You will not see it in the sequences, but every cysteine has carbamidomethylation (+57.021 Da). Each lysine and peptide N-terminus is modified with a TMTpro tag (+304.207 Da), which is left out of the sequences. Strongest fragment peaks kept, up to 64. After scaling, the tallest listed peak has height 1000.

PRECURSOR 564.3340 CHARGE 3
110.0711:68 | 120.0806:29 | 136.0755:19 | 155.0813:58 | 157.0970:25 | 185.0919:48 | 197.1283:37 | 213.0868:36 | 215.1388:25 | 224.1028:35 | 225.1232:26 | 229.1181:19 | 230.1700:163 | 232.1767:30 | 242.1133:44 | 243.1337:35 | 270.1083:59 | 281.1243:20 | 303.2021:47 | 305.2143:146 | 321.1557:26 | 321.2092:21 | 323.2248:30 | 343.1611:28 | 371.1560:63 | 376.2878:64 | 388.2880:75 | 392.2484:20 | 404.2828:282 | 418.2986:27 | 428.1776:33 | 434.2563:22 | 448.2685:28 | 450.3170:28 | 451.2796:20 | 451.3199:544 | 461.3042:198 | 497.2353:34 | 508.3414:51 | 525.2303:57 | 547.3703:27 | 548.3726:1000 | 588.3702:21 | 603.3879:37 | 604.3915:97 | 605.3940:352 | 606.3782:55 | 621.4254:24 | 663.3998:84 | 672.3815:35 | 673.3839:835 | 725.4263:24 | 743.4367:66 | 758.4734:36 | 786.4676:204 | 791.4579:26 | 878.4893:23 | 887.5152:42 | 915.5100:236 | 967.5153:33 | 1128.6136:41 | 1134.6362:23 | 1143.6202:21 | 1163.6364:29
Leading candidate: VGPDLELDPK, probability 0.99
Modified residues: only the fixed ones; Molecular formula: C64[13C]14H129N13[15N]4O23; Calculated monoisotopic mass: 1689.9798 Da; Cleavages seen: 8 of 9; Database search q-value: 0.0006; Protein: 182 kDa tankyrase-1-binding protein (Tnks1bp1, P58871); Organism: Mus musculus; Residues whose order the peaks leave open: P3-D4
Identified fragments:
110.0711:68 [unknown] | 120.0806:29 [unknown] | 136.0755:19 [unknown] | 155.0813:58 [GP internal] | 157.0970:25 [unknown] | 185.0919:48 [PD-28 internal] | 197.1283:37 [unknown] | 213.0868:36 [PD internal] | 215.1388:25 [LE-28 internal] | 224.1028:35 [unknown] | 225.1232:26 [LE-18 internal] | 229.1181:19 [DL internal] | 230.1700:163 [unknown] | 232.1767:30 [unknown] | 242.1133:44 [unknown] | 243.1337:35 [LE internal] | 270.1083:59 [GPD internal] | 281.1243:20 [unknown] | 303.2021:47 [unknown] | 305.2143:146 [cleaved tag] | 321.1557:26 [unknown] | 321.2092:21 [unknown] | 323.2248:30 [unknown] | 343.1611:28 [unknown] | 371.1560:63 [unknown] | 376.2878:64 [a1] | 388.2880:75 [unknown] | 392.2484:20 [unknown] | 404.2828:282 [b1] | 418.2986:27 [unknown] | 428.1776:33 [unknown] | 434.2563:22 [unknown] | 448.2685:28 [unknown] | 450.3170:28 [unknown] | 451.2796:20 [unknown] | 451.3199:544 [y1] | 461.3042:198 [b2] | 497.2353:34 [unknown] | 508.3414:51 [unknown] | 525.2303:57 [unknown] | 547.3703:27 [unknown] | 548.3726:1000 [y2] | 588.3702:21 [unknown] | 603.3879:37 [unknown] | 604.3915:97 [unknown] | 605.3940:352 [unknown] | 606.3782:55 [unknown] | 621.4254:24 [unknown] | 663.3998:84 [y3] | 672.3815:35 [unknown] | 673.3839:835 [b4] | 725.4263:24 [unknown] | 743.4367:66 [unknown] | 758.4734:36 [y4-18] | 786.4676:204 [b5] | 791.4579:26 [unknown] | 878.4893:23 [unknown] | 887.5152:42 [y5-18] | 915.5100:236 [b6] | 967.5153:33 [unknown] | 1128.6136:41 [unknown] | 1134.6362:23 [unknown] | 1143.6202:21 [b8] | 1163.6364:29 [unknown]

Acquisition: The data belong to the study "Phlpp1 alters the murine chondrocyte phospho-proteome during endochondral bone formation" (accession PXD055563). The sample analysed here came from Mus musculus. Recorded for this sample: material: chondrocytes; extract: total protein (unenriched); fraction: 12. Enzymatic digestion was performed using trypsin. The data come from Orbitrap Fusion Lumos.